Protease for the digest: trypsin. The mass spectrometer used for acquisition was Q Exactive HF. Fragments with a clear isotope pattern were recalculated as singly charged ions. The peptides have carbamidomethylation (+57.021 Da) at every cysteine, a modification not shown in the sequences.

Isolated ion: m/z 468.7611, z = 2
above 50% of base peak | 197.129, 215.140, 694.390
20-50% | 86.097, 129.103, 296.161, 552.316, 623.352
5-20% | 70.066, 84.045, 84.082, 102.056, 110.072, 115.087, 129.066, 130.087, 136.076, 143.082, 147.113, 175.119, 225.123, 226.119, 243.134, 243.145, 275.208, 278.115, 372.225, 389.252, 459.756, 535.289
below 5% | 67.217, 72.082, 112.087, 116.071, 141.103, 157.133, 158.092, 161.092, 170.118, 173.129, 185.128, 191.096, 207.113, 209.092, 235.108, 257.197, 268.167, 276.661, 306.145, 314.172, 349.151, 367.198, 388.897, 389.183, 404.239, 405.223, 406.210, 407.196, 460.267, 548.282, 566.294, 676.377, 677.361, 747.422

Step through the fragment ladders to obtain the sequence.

Converting the precursor at m/z 468.7611 (2+) to neutral mass gives 935.508 Da.

y series (read from the C-terminus; start 19.018, water plus a proton):
y1 147.113: +128.095 = K
y2 275.208: +128.095 = K
y3 389.252: +114.044 = N
y4 552.316: +163.064 = Y
y5 623.352: +71.036 = A
y6 694.390: +71.038 = A
Gap between the last y ion and the whole peptide (MH+): 242.12 = perhaps E + L/I, or K + N (order unknown)

b series read N-terminus first; origin at a proton (1.007):
b2 243.134: +242.127 = perhaps E + L/I, or K + N (order unknown)
b3 314.172: +71.038 = A

What the steps support is [242.127]AAYNKK; they leave the rest open.

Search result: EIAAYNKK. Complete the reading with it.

242.127 Da is EI, whose residues add up to 242.127.
The whole peptide comes to 935.508 Da, against 935.508 measured.

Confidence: firm, 99%
Fragment ions:
- a2, 215.140
- y6, 694.390
- y5, 623.352
- imm(L/I), 86.097
- y1-H2O, 129.103
- y4, 552.316
- b3-H2O, 296.161
- imm(K-NH3), 84.082
- imm(Y), 136.076
- prec-H2O^2+, 459.756
- y3, 389.252
- y2, 275.208
- a1, 102.056
- y1, 147.113
- int(AA-CO), 115.087
- b2-H2O, 225.123
- int(AA), 143.082
- int(YN), 278.115
- b2, 243.134
- imm(E-H2O), 84.045
- int(NK), 243.145
- y1-NH3, 130.087
- y3-NH3, 372.225
- y4-NH3, 535.289
- int(AAY), 306.145
- int(YNK), 406.210
- y2-H2O, 257.197
- b4-H2O, 367.198
- int(AY), 235.108
- int(AY-CO), 207.113
- y6-NH3, 677.361
- int(IA), 185.128
- y4^2+, 276.661
- y7^2+, 404.239
- int(IA-CO), 157.133
- b3, 314.172
- int(AYN), 349.151